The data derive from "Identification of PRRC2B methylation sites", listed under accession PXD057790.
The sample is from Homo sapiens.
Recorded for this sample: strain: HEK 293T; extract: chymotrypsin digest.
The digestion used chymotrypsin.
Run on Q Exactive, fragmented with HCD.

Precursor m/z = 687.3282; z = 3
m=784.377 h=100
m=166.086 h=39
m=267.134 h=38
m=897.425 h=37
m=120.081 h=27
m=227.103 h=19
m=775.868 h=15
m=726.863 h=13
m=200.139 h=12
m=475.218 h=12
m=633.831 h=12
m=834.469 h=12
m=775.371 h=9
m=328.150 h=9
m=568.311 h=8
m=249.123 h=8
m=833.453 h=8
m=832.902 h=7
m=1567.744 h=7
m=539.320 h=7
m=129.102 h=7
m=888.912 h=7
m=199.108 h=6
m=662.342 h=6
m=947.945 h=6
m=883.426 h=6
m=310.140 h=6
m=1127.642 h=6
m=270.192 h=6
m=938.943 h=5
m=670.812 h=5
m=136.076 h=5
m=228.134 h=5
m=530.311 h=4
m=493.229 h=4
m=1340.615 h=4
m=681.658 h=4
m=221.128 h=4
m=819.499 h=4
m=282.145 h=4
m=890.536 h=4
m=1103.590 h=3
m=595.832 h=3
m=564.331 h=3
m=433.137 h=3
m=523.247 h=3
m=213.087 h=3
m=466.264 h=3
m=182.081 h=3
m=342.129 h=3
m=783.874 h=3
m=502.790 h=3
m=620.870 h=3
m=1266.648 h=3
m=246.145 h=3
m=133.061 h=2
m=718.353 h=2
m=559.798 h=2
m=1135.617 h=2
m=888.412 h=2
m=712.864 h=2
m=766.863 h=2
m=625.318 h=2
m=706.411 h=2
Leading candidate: NIGKRHLANMMGEDPETF
How sure: very strong
Could also be: nothing close
Mods: none
Molecular formula: C87H138N26O28S2
Monoisotopic mass: 2058.9615 Da
Error: +0.6 ppm
Intensity explained: 81%
Bonds covered: 14 of 17
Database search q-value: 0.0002
Source protein: Small ribosomal subunit protein uS9m (MRPS9, P82933)
Location: 82-99
Organism: Homo sapiens
Fragment matches: 166.09 -> y1 +F; 267.13 -> y2 +T; 493.23 -> y4 +PE; 888.41 -> y15^2; 228.13 -> b2 +NI; 706.41 -> b6; 819.50 -> b7 +L; 890.54 -> b8 +A; 502.79 -> b9^2 +N; 1135.62 -> b10 +M; 568.31 -> b10^2; 1266.65 -> b11 +M; 633.83 -> b11^2; 662.34 -> b12^2 +G; 726.86 -> b13^2 +E; 1567.74 -> b14 +D; 784.38 -> b14^2; 832.90 -> b15^2 +P; 897.43 -> b16^2 +E; 947.95 -> b17^2 +T; 249.12 -> y2-18; 475.22 -> y4-18; 559.80 -> b10-17^2; 625.32 -> b11-17^2; 718.35 -> b13-17^2; 775.37 -> b14-18^2; 775.87 -> b14-17^2; 888.91 -> b16-17^2; 938.94 -> b17-18^2; 200.14 -> a2; 681.66 -> p-17^3; 199.11 -> int(PE-28); 213.09 -> int(DP); 227.10 -> int(PE); 310.14 -> int(PET-18); 328.15 -> int(PET); 342.13 -> int(EDP); 433.14 -> int(MGED); 120.08 -> immonium F